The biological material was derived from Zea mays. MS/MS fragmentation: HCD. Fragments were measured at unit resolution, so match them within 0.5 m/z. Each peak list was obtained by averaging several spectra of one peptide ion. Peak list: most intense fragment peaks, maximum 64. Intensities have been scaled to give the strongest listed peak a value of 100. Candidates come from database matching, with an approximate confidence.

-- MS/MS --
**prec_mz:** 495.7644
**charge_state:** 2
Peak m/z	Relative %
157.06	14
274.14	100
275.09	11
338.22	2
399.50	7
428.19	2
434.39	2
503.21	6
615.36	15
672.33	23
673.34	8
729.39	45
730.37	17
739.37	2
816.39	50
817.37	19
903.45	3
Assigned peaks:
ion	m/z
y2	274.14
y5	615.36
y6	672.33
y7	729.39
y8	816.39
y9	903.45
y8-H2O++	399.50
b2-H2O or y1-H2O	157.06
y6 isotope	673.34
y7 isotope	730.37
y8 isotope	817.37
Candidate peptides:
* SSSGGLLDVR	99%
PTMs: none | Elemental formula: C40H71N13O16 | Theoretical neutral mass: 989.5142 Da | Bonds covered: 6 of 9 | Order taken from the database: L6-D8, V9-R10